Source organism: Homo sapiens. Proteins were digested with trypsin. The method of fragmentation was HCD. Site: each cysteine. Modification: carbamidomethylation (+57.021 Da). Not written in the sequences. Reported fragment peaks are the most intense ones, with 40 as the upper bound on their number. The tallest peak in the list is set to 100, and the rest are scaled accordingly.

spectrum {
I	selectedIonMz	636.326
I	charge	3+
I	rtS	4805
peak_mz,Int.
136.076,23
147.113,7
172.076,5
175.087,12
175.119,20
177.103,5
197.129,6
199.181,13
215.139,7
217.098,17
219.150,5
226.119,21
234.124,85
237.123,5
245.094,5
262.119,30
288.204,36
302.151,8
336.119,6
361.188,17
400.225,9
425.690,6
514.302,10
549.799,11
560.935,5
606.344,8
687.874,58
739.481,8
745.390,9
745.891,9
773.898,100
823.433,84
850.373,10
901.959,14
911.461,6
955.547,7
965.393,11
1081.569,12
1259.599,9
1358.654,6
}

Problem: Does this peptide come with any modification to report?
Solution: No modification to report.

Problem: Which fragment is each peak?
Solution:
175.119: y1
288.204: y2
514.302: y4
400.225: y6²⁺
549.799: y9²⁺
606.344: y10²⁺
687.874: y11²⁺
745.390: y12²⁺
773.898: y13²⁺
823.433: y14²⁺
262.119: b2
361.188: b3
911.461: y7-NH3
1081.569: y9-NH3
245.094: b2-NH3
234.124: a2
336.119: internal-GDY
136.076: immonium Y
745.891: y12²⁺ M+1

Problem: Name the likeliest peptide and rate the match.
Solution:
#1 NFVGDYLGLEERPELR, probability 99%

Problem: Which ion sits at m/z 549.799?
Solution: mz=549.799; ion=y9²⁺; description=the last 9 residues (GLEERPELR), charge 2+

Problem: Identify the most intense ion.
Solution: m/z 773.898 = y13²⁺; the last 13 residues (GDYLGLEERPELR), charge 2+.

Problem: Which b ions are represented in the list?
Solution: b2 and b3.

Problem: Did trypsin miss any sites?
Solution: No.